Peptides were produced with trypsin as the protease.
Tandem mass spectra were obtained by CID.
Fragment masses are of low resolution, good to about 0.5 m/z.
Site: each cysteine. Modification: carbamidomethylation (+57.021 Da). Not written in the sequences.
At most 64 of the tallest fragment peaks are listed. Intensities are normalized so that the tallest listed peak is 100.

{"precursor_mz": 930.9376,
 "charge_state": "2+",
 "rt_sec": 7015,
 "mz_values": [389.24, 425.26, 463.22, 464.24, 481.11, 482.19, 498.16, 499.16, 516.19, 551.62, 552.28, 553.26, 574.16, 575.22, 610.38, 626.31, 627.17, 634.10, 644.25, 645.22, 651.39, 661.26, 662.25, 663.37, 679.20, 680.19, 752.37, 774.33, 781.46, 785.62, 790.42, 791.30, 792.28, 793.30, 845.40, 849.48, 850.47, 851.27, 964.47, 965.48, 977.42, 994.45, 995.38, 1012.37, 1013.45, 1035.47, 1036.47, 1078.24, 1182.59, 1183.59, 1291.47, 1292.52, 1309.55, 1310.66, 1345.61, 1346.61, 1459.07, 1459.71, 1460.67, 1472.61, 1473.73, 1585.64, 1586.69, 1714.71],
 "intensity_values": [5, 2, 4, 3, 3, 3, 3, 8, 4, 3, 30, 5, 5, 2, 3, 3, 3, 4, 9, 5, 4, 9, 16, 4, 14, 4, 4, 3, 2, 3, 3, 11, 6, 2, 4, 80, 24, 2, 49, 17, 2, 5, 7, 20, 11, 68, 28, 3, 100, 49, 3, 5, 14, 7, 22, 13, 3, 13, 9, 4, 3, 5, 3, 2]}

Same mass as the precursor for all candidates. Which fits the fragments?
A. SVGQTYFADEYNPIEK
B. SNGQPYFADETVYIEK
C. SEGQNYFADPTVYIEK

Option C, SEGQNYFADPTVYIEK. b and y ions matched to peaks: 5 for A, 9 for B and 17 for C.

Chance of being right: 99%
Explained peaks: y3 389.24, y4 552.28, y5 651.39, y6 752.37, y7 849.48, y8 964.47, y9 1035.47, y10 1182.59, y11 1345.61, y12 1459.71, b5 516.19, b6 679.20, b9 1012.37, b12 1309.55, b13 1472.61, b14 1585.64, b15 1714.71, b5-H2O 498.16, b5-NH3 499.16, b6-H2O 661.26, b6-NH3 662.25, b9-H2O 994.45, b9-NH3 995.38, b12-H2O 1291.47, b12-NH3 1292.52, y4 M+1 553.26, b6-NH3 M+1 663.37, b6 M+1 680.19, y7 M+1 850.47, y8 M+1 965.48, b9 M+1 1013.45, y9 M+1 1036.47, y10 M+1 1183.59, b12 M+1 1310.66, y11 M+1 1346.61, y12 M+1 1460.67, b13 M+1 1473.73, b14 M+1 1586.69